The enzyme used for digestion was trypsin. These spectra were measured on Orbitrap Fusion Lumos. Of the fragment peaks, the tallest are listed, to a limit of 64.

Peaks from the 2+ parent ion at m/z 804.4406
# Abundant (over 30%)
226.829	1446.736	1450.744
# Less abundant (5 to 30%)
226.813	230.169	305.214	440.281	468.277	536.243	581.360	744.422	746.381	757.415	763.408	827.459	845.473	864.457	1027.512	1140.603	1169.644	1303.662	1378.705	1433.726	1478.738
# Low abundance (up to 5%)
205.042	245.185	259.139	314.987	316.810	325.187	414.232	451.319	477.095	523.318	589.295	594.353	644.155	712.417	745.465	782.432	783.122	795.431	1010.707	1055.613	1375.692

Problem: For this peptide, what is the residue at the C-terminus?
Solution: Arginine [R].

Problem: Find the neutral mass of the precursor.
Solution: The m/z less the proton mass (1.00728), all multiplied by 2, is 1606.867 Da.

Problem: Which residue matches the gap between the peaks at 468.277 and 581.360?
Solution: The spacing of 113.083 matches leucine or isoleucine (L/I), whose residue mass is 113.084.

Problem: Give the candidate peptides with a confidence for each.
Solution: (+304.21)-YLYTPINYTR
Confidence in the match: 0.99
Other contenders: -

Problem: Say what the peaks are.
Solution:
468.277 b1
845.473 b4
1140.603 y9
763.408 y6
581.360 b2
1027.512 y8
744.422 b3
440.281 a1
305.214 intact tag
746.381 y6-NH3
827.459 b4-H2O
864.457 y7
536.243 y4-NH3
1169.644 b7
325.187 int PIN
1055.613 b6
795.431 precursor-H2O^2
259.139 y2-NH3
589.295 int PINYT